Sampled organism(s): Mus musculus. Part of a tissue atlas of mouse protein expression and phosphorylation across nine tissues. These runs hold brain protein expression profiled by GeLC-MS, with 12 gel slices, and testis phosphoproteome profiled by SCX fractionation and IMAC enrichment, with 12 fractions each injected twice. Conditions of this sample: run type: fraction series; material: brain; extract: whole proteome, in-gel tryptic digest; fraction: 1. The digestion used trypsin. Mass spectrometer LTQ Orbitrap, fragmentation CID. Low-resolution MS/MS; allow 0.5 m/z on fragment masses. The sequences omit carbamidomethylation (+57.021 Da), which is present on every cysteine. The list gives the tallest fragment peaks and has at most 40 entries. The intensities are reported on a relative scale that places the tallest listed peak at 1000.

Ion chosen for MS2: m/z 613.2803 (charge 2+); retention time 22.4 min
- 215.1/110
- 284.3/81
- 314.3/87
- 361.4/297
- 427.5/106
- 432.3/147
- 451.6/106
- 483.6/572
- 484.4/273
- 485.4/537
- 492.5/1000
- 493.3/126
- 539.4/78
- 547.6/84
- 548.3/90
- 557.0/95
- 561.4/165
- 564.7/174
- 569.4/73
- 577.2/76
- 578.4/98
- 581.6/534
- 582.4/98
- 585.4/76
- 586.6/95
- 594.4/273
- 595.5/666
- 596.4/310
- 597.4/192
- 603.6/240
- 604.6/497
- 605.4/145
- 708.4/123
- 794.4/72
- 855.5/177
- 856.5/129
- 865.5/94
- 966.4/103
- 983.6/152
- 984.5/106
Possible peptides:
1) LEQM[Oxidation]M[Oxidation]EASVR (0.99)
Molecular formula: C48H84N14O19S2
Calculated mass: 1224.5479 Da
Precursor error: -1.5 ppm
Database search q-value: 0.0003
Protein's organism: Mus musculus
Measured neutral mass: 1224.546 Da
Ions assigned:
- 215.1/110 "a2"
- 284.3/81 "n/a"
- 314.3/87 "n/a"
- 361.4/297 "y3"
- 427.5/106 "n/a"
- 432.3/147 "y4"
- 451.6/106 "n/a"
- 483.6/572 "n/a"
- 484.4/273 "n/a"
- 485.4/537 "n/a"
- 492.5/1000 "y8^2+"
- 493.3/126 "n/a"
- 539.4/78 "n/a"
- 547.6/84 "n/a"
- 548.3/90 "n/a"
- 557.0/95 "y9^2+"
- 561.4/165 "y5"
- 564.7/174 "n/a"
- 569.4/73 "n/a"
- 577.2/76 "n/a"
- 578.4/98 "n/a"
- 581.6/534 "n/a"
- 582.4/98 "n/a"
- 585.4/76 "n/a"
- 586.6/95 "n/a"
- 594.4/273 "n/a"
- 595.5/666 "n/a"
- 596.4/310 "n/a"
- 597.4/192 "n/a"
- 603.6/240 "n/a"
- 604.6/497 "parent-18^2+"
- 605.4/145 "n/a"
- 708.4/123 "y6"
- 794.4/72 "b6"
- 855.5/177 "y7"
- 856.5/129 "n/a"
- 865.5/94 "b7"
- 966.4/103 "n/a"
- 983.6/152 "y8"
- 984.5/106 "y8 M+1"